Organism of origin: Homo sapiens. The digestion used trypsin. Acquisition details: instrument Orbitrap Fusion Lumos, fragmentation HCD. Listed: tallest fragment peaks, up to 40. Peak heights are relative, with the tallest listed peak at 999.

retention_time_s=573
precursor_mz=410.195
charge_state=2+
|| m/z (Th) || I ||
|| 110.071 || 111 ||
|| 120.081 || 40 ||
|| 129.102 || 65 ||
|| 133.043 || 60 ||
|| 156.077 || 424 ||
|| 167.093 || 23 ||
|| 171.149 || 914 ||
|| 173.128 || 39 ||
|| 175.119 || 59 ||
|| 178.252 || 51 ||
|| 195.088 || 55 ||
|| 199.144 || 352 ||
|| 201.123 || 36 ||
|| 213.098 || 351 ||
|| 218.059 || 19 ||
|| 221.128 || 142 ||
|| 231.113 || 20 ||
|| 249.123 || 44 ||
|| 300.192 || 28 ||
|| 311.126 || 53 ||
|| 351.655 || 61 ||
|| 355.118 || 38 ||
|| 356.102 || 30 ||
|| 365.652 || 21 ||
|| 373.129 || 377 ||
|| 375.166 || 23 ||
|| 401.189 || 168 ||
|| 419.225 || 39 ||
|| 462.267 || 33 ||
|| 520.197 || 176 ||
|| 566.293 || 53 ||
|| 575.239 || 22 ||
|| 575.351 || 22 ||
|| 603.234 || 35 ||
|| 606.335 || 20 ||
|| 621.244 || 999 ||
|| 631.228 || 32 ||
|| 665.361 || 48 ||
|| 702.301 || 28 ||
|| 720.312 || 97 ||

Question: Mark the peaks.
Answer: 156.08 y1 +H | 213.10 y2 +G | 373.13 y3 +C(+57.02) | 520.20 y4 +F | 621.24 y5 +T | 311.13 y5(2+) | 720.31 y6 +V | 199.14 b2 +VV | 300.19 b3 +T | 195.09 y2-H2O | 355.12 y3-H2O | 603.23 y5-H2O | 702.30 y6-H2O | 351.66 y6-H2O(2+) | 171.15 a2 | 401.19 precursor-H2O(2+) | 173.13 int(VT-CO) | 201.12 int(VT) | 218.06 int(C(+57.02)G) | 221.13 int(TF-CO) | 231.11 int(TF-H2O) | 249.12 int(TF) | 110.07 immonium H | 120.08 immonium F | 133.04 immonium C(cam)

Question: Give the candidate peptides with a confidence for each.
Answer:
- VVTFC(+57.02)GH (prob. 0.99)

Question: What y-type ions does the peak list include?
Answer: y1, y2, y3, y4, y5 and y6.

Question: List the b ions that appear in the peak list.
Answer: b2 and b3.

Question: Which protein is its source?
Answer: Complement C1q subcomponent subunit C (C1QC, P02747), residues 189 to 195.

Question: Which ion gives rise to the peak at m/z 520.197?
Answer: The m/z 520.197 peak is y4, meaning the last 4 residues (FCGH), charge 1+.